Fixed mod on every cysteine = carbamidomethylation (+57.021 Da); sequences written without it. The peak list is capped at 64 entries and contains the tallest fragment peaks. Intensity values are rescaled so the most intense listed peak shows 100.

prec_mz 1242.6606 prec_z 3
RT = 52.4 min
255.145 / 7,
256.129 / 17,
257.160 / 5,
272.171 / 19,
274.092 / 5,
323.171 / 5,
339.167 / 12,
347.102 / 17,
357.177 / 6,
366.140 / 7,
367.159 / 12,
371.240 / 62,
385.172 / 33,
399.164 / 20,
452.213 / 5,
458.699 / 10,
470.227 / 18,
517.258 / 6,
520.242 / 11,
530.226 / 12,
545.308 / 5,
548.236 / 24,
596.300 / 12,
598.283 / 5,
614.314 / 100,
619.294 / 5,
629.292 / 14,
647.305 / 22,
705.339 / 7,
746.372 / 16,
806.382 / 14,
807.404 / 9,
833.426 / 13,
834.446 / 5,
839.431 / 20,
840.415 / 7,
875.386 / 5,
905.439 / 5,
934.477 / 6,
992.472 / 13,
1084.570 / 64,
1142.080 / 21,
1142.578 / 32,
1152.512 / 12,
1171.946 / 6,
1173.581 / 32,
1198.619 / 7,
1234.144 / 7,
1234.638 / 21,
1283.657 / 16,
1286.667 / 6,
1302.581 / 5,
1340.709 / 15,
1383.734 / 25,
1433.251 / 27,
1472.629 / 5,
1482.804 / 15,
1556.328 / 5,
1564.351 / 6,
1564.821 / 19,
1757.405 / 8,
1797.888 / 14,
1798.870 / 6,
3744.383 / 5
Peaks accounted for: 272.171 is y2 +PR, 371.240 is y3 +V, 1173.581 is y11, 1286.667 is y12 +I, 1084.570 is y20 2+, 1142.080 is y21 2+ +N[Deamidated], 1198.619 is y22 2+ +L, 1234.144 is y23 2+ +A, 1283.657 is y24 2+ +V, 1383.734 is y26 2+ +SI, 1433.251 is y27 2+ +V, 1482.804 is y28 2+ +V, 1564.351 is y29 2+ +Y, 255.145 is y2-NH3, 256.129 is TPG internal, 357.177 is TPGT internal, 385.172 is PGTE internal, 548.236 is PGTEY internal, 647.305 is PGTEYV internal, 1142.578 is y21 2+ M+1
Best candidate: LTPGTEYVVSIVALN[Deamidated]GREESPLLIGQQSTVSDVPR
Probability: 90%
PTMs: deamidation on N15 | Monoisotopic mass: 3724.9523 Da | Error: +2.0 ppm | Bond coverage: 13 of 34 | Species: Homo sapiens | Neutral mass: 3724.960 Da | Residues whose order the peaks leave open: L1-E6, S10-I11, G16-L23, G25-D32, P34-R35

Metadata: Species of origin: Homo sapiens. Sample conditions: health: Merkel cell carcinoma; material: extracellular vesicles (exosomes) from cell culture; strain: MCC13. Fragmentation | HCD.